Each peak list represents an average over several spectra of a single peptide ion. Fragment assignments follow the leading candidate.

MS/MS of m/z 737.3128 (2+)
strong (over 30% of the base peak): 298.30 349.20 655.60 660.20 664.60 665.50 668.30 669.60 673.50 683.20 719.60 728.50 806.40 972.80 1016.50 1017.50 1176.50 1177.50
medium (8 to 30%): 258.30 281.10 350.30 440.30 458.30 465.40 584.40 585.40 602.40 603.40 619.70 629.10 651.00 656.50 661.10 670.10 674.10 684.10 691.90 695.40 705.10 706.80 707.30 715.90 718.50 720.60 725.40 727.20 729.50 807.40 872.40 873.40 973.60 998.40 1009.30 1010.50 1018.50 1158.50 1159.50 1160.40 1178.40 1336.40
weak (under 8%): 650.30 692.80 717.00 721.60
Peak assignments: 602.40 -> y5 | 806.40 -> y7 | 1016.50 -> y9 | 1176.50 -> y10 | 298.30 -> b2 | 458.30 -> b3 | 668.30 -> b5 | 725.40 -> b6 | 872.40 -> b7 | 1009.30 -> b8 | 1159.50 -> y10-NH3 | 650.30 -> b5-H2O | 707.30 -> b6-H2O | 585.40 -> b9^2+ or y5-NH3 | 728.50 -> prec-H2O^2+ | 603.40 -> y5 M+1 | 807.40 -> y7 M+1 | 873.40 -> b7 M+1 | 1017.50 -> y9 M+1 | 1160.40 -> y10-NH3 M+1 | 1177.50 -> y10 M+1
Peptide: HC(+57.02)C(+57.02)PIGFHC(+57.02)SAK (secure, 99%)
Mods: carbamidomethylation on C2, carbamidomethylation on C3 and carbamidomethylation on C9; Bond coverage: 6 of 11; Species: Rattus norvegicus

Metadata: Sample origin: Rattus norvegicus. Method used for fragmentation: CID. Fragments were measured at unit resolution, so match them within 0.5 m/z.